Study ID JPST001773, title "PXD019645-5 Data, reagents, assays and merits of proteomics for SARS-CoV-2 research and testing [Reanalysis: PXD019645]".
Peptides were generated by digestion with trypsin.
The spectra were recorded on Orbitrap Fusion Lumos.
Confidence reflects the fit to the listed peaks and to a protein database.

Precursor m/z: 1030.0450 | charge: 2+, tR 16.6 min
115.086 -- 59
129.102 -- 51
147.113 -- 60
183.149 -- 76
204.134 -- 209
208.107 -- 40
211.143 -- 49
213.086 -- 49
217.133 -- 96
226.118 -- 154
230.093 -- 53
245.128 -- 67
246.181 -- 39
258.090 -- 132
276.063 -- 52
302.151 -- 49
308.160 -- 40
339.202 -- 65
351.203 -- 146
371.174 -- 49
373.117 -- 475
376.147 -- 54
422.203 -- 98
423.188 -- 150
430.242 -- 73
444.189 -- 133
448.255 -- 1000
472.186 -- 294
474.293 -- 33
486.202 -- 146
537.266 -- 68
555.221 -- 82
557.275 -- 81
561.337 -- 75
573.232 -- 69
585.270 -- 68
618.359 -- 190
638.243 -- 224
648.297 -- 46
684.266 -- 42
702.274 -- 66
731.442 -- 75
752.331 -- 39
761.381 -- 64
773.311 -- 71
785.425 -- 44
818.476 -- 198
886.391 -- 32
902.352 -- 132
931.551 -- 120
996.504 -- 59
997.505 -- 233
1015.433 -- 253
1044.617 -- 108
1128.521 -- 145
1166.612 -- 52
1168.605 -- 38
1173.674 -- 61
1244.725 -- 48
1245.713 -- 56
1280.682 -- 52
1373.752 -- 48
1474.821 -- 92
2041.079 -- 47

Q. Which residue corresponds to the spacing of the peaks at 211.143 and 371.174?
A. Gap: 160.031 | Match: cysteine (C) with carbamidomethylation | Residue mass: 160.031

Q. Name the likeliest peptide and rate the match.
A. IPC(cam)DVTEAEIISLGLPFGK
Probability correct: 0.99
Other candidates: none close

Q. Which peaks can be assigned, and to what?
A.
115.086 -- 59 [n/a]
129.102 -- 51 [y1-H2O]
147.113 -- 60 [y1]
183.149 -- 76 [a2]
204.134 -- 209 [y2]
208.107 -- 40 [n/a]
211.143 -- 49 [b2]
213.086 -- 49 [n/a]
217.133 -- 96 [internal PF-CO]
226.118 -- 154 [n/a]
230.093 -- 53 [internal PC(cam)-CO]
245.128 -- 67 [internal PF]
246.181 -- 39 [n/a]
258.090 -- 132 [internal PC(cam)]
276.063 -- 52 [internal C(cam)D]
302.151 -- 49 [internal PFG]
308.160 -- 40 [n/a]
339.202 -- 65 [n/a]
351.203 -- 146 [y3]
371.174 -- 49 [b3]
373.117 -- 475 [internal PC(cam)D]
376.147 -- 54 [n/a]
422.203 -- 98 [n/a]
423.188 -- 150 [n/a]
430.242 -- 73 [y4-H2O]
444.189 -- 133 [n/a]
448.255 -- 1000 [y4]
472.186 -- 294 [internal PC(cam)DV]
474.293 -- 33 [n/a]
486.202 -- 146 [b4]
537.266 -- 68 [n/a]
555.221 -- 82 [n/a]
557.275 -- 81 [a5]
561.337 -- 75 [y5]
573.232 -- 69 [internal PC(cam)DVT]
585.270 -- 68 [b5]
618.359 -- 190 [y6]
638.243 -- 224 [n/a]
648.297 -- 46 [n/a]
684.266 -- 42 [n/a]
702.274 -- 66 [internal PC(cam)DVTE]
731.442 -- 75 [y7]
752.331 -- 39 [n/a]
761.381 -- 64 [n/a]
773.311 -- 71 [n/a]
785.425 -- 44 [n/a]
818.476 -- 198 [y8]
886.391 -- 32 [b8]
902.352 -- 132 [n/a]
931.551 -- 120 [y9]
996.504 -- 59 [n/a]
997.505 -- 233 [n/a]
1015.433 -- 253 [b9]
1044.617 -- 108 [n/a]
1128.521 -- 145 [b10]
1166.612 -- 52 [n/a]
1168.605 -- 38 [n/a]
1173.674 -- 61 [y11]
1244.725 -- 48 [y12]
1245.713 -- 56 [n/a]
1280.682 -- 52 [n/a]
1373.752 -- 48 [y13]
1474.821 -- 92 [y14]
2041.079 -- 47 [n/a]

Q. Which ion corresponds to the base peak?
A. mz=448.255; ion=y4; description=the last 4 residues (PFGK), charge 1+

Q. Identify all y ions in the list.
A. y1, y2, y3, y4, y5, y6, y7, y8, y9, y11, y12, y13 and y14.

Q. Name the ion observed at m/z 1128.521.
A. At m/z 1128.521 the ion is b10, which denotes the first 10 residues (IPCDVTEAEI), charge 1+.